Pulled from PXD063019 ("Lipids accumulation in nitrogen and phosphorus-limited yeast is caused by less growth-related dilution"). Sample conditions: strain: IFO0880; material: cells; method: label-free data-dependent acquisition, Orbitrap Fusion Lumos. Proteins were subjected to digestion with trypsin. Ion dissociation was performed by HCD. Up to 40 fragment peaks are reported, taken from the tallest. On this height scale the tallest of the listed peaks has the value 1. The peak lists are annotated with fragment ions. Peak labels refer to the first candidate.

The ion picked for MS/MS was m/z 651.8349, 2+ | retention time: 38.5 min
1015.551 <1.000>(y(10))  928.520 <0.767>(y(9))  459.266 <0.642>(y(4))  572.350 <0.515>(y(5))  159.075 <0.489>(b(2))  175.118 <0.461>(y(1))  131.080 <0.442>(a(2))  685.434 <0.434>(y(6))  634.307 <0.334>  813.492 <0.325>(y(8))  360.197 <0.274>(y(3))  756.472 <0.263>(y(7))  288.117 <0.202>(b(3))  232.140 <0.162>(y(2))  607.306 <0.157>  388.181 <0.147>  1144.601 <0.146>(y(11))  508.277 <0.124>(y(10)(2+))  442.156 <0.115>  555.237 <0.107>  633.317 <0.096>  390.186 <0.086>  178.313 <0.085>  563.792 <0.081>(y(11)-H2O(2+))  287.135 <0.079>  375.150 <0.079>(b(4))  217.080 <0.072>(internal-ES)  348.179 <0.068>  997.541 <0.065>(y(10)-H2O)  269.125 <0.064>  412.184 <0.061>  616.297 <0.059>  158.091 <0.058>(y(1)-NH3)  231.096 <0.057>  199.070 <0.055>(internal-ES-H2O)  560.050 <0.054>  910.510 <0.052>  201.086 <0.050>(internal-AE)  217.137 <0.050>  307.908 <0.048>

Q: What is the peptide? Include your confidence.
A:
1. SAESN[Deamidated]GALIVQGR (prob. 99%)

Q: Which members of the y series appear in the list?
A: y1, y2, y3, y4, y5, y6, y7, y8, y9, y10 and y11.

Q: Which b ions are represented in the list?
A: b2, b3 and b4.

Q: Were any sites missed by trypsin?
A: None were missed.

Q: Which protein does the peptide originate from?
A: Capsular associated protein (FGENESH: predicted gene_6.352, A0A0K3CCT8, Rhodotorula toruloides), residues 375 to 387.